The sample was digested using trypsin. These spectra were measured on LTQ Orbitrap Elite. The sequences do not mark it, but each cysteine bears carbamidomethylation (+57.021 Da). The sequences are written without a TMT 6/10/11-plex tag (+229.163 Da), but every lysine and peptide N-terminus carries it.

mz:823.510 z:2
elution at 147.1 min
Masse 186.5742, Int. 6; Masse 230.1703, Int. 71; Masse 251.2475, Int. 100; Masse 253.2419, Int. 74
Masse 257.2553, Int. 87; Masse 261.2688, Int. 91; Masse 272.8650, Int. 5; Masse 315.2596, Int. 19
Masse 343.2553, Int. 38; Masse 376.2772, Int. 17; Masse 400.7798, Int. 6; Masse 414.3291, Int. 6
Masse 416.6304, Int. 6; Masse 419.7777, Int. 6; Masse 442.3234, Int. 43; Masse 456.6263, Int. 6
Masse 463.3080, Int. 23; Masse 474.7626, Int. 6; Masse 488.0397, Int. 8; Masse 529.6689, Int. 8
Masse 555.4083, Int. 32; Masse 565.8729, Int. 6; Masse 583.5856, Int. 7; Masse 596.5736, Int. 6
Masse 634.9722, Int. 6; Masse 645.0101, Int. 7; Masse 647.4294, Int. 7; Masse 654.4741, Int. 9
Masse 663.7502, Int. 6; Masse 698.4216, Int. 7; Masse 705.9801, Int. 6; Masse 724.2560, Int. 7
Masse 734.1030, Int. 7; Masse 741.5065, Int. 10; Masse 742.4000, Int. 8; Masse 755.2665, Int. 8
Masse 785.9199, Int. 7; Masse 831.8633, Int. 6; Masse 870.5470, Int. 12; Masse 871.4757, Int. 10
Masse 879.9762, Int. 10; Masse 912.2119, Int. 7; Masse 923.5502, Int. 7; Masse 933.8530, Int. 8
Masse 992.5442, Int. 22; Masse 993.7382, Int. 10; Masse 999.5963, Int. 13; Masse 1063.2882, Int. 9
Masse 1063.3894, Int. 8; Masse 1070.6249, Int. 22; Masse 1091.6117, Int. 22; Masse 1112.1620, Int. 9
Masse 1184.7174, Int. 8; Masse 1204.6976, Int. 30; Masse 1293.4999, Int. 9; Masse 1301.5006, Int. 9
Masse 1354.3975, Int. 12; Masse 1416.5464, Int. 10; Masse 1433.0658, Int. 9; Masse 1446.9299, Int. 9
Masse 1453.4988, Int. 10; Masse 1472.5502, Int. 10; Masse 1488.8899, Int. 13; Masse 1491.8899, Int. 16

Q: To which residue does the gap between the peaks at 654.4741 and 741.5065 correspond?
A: The difference is 87.0324, which corresponds to serine (S), residue mass 87.0320.

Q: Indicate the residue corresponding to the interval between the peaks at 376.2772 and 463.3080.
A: A gap of 87.0308 fits serine (S), residue mass 87.0320.

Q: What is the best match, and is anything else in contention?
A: LVIVSEEAISK 99%

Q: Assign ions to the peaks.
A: whole tag (230.1703), a1+ (315.2596), b1+ (343.2553), y1+ (376.2772), a2+ (414.3291), b2+ (442.3234), y2+ (463.3080), b3+ (555.4083), y4+ (647.4294), b4+ (654.4741), b5+ (741.5065), b6+ (870.5470), y7+ (992.5442), b7+ (999.5963), b8+ (1070.6249), y8+ (1091.6117), y9+ (1204.6976)

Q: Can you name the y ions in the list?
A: y1, y2, y4, y7, y8 and y9.

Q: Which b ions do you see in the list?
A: b1, b2, b3, b4, b5, b6, b7 and b8.

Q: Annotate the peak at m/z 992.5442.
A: Ion y7+ is the peak at m/z 992.5442: the last 7 residues (SEEAISK), charge 1+.

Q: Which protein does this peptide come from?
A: Alanine--tRNA ligase (MGAL_10B044432, A0A8B6C9A5), residues 733 to 743.